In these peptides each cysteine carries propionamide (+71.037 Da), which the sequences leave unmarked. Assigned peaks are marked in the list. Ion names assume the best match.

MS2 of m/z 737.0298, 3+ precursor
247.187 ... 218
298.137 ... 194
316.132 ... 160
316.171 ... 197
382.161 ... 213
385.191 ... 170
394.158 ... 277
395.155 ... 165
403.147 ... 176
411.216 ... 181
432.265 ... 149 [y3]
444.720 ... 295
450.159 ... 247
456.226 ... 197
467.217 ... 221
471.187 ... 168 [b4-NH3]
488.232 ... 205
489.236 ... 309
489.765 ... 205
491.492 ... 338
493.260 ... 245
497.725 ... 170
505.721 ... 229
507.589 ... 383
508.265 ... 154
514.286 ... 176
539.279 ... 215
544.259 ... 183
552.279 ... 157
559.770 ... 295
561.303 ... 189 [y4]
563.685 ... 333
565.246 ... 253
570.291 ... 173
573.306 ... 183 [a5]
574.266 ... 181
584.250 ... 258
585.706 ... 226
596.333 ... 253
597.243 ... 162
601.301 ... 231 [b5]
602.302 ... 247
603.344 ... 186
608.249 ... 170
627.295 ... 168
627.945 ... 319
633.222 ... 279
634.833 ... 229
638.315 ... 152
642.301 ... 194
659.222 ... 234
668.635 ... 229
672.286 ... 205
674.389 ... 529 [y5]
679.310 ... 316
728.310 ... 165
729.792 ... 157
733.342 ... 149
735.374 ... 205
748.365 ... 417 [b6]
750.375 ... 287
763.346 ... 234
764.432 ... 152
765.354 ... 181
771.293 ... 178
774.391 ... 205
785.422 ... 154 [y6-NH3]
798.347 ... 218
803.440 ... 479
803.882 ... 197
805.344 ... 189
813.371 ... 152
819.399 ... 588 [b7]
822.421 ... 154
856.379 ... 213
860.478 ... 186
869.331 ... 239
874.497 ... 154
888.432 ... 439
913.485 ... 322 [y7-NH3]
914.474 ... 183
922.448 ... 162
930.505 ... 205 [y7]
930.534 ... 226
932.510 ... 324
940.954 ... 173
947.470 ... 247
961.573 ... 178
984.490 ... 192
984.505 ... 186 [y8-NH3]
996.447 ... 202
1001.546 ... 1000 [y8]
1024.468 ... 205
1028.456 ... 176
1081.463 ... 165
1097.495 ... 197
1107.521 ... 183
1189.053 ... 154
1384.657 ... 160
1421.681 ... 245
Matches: {"NPEFIFACSQAQQLEWVK": 0.90}
PTMs: only the fixed ones | Monoisotopic mass: 2208.0674 Da | Intensity explained: 19% | Bonds covered: 8 of 17 | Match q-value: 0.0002 | Taxon: Homo sapiens | Residues whose order the peaks leave open: N1-I5, C8-Q10, W16-K18

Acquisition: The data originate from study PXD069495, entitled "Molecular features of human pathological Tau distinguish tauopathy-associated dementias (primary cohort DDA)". Species of origin: Homo sapiens. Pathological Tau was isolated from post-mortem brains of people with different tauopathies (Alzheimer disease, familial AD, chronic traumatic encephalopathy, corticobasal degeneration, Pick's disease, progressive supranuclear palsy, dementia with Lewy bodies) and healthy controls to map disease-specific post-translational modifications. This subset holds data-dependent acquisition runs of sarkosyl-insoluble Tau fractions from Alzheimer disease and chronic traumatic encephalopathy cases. Conditions of this sample: material: cerebral cortex; clinical group: chronic traumatic encephalopathy; extract: sarkosyl-insoluble fraction. The digest was prepared with trypsin. Note that the instrument was timsTOF Pro.